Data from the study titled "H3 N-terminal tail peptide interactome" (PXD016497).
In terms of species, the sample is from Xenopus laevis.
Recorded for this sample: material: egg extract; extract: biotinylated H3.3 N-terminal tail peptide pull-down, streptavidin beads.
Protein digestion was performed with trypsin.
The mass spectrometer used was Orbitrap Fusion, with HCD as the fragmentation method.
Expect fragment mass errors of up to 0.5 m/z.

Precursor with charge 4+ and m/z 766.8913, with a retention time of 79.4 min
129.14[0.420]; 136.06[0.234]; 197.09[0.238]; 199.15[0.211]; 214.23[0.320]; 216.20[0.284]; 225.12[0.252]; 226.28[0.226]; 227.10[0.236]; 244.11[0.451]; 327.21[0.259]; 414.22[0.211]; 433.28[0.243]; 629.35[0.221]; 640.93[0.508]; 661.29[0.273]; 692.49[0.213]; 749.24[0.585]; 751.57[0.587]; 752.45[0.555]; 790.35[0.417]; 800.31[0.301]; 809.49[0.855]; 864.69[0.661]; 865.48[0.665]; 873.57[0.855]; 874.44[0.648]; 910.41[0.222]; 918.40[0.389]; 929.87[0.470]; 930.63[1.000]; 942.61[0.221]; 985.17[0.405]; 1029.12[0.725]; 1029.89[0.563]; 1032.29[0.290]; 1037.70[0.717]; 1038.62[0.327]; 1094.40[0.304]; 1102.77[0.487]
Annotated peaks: 809.49 [y13++], 873.57 [y14++], 1037.70 [y17++], 749.24 [b7+], 929.87 [y15++], 129.14 [y1-H2O+], 790.35 [y6+], 918.40 [y7+], 216.20 [y3++], 661.29 [y5+], 414.22 [b4+]
Peptide: LGKDFSTIESQLQDTQELLQEETRQK (90%)
PTMs: none | Chemical formula: C130H214N36O49 | Calculated monoisotopic mass: 3063.5360 Da | Mass error: +0.0 ppm | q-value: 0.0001 | Protein match: Myosin-9 (myh9.S, A0A1L8GGP5) | Taxon: Xenopus laevis